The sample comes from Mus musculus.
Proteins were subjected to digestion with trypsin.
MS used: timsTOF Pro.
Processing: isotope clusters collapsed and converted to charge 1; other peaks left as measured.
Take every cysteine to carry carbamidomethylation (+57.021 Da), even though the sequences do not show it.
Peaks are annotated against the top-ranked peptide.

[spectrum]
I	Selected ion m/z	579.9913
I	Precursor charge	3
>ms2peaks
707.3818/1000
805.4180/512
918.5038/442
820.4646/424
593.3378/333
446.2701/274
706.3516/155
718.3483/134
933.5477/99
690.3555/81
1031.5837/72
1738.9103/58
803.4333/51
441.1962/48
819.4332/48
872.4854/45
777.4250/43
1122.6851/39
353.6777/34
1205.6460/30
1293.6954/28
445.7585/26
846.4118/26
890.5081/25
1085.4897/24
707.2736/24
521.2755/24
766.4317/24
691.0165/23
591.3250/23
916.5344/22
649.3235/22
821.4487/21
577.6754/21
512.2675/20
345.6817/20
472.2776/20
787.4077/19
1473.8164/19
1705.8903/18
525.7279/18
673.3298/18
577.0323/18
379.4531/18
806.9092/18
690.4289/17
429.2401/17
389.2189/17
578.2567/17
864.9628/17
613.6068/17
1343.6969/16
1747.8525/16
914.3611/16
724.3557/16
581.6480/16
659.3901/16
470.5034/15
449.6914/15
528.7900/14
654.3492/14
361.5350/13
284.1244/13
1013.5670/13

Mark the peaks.
y4 = 446.2701, y5 +F = 593.3378, y6 +N = 707.3818, y7 +I = 820.4646, y8 +L = 933.5477, b5 = 591.3250, b6 +D = 706.3516, b6 2+ = 353.6777, b7 +V = 805.4180, b8 +L = 918.5038, b9 +I = 1031.5837, y4-NH3 = 429.2401, y6-NH3 = 690.3555, y6-NH3 2+ = 345.6817, y7-NH3 = 803.4333, b7-H2O = 787.4077, b9-H2O = 1013.5670, a7 = 777.4250, a8 = 890.5081, int PEVD = 441.1962

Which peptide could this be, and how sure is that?
KHPEVDVLINFASLR
Probability: 99%

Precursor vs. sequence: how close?
From the calculated m/z, 579.9931, an error of -3.0 ppm follows.

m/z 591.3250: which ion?
m/z 591.3250 represents b5, namely the first 5 residues (KHPEV), charge 1+.